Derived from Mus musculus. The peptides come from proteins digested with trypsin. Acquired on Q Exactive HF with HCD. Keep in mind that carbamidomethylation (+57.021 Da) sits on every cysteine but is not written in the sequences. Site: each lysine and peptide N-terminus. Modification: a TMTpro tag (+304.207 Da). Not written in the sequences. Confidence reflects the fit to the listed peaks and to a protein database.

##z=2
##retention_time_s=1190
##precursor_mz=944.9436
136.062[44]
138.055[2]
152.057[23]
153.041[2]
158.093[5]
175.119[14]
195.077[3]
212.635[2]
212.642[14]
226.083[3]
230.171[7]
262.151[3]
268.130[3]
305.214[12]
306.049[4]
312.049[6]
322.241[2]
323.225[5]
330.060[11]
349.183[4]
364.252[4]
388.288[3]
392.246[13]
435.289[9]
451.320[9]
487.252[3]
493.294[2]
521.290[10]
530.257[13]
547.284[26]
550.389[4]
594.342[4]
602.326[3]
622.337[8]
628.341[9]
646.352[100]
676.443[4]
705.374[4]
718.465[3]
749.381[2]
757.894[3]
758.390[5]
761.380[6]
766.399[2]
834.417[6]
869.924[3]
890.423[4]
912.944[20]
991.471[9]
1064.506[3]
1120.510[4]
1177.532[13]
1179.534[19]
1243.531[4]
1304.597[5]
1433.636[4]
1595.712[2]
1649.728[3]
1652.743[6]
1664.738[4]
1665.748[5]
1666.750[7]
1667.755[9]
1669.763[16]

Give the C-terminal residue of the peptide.
Arginine (R)

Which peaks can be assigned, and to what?
158.093 is y1-17; 175.119 is y1; 262.151 is y2; 305.214 is intact tag; 349.183 is y3; 364.252 is a1; 392.246 is b1; 493.294 is a2; 521.290 is b2; 530.257 is y5-17; 547.284 is y5; 594.342 is a3; 622.337 is b3; 628.341 is y6-18; 646.352 is y6; 705.374 is b4-64; 761.380 is y7; 834.417 is b5-64; 890.423 is y8; 912.944 is p-64^2; 991.471 is y9; 1064.506 is b7-64; 1120.510 is y10; 1179.534 is b8-64; 1243.531 is b8; 1304.597 is y12-64; 1433.636 is y13-64

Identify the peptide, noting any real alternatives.
SETM[Oxidation]ETEDVPTSSR
P(correct): 99%

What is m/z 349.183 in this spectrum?
Peak at m/z 349.183, assigned y3: the last 3 residues (SSR), charge 1+.